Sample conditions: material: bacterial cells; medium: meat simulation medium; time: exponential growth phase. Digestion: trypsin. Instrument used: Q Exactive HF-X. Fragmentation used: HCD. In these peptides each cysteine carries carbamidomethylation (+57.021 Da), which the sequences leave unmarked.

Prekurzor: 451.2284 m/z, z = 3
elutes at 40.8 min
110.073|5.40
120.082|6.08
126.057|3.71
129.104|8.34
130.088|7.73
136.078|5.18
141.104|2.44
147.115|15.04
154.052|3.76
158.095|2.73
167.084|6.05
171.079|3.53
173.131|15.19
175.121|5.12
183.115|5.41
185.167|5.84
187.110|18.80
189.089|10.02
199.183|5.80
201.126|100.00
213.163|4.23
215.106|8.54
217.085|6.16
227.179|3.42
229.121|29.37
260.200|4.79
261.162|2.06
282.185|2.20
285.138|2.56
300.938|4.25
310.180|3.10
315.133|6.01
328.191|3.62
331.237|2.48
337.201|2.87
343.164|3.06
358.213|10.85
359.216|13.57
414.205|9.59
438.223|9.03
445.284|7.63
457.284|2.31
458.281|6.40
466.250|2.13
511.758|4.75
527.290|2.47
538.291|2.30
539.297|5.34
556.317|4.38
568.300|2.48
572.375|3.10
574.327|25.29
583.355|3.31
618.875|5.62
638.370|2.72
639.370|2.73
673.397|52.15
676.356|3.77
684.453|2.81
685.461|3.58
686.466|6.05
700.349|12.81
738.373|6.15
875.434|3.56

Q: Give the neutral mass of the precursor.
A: 1350.663 Da, the result of (m/z minus 1.00728) times 3.

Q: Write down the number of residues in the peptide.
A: Its length is 11 residues.

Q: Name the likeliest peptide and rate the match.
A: SEIFHYEEGIK (0.99)

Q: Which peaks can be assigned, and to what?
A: H immonium 110.073 | F immonium 120.082 | y1-H2O 129.104 | y1-NH3 130.088 | Y immonium 136.078 | y1 147.115 | a2 189.089 | b2 217.085 | y2 260.200 | y7++ 438.223 | y8++ 511.758 | y9++ 568.300 | y6 738.373 | y7 875.434

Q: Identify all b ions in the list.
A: b2.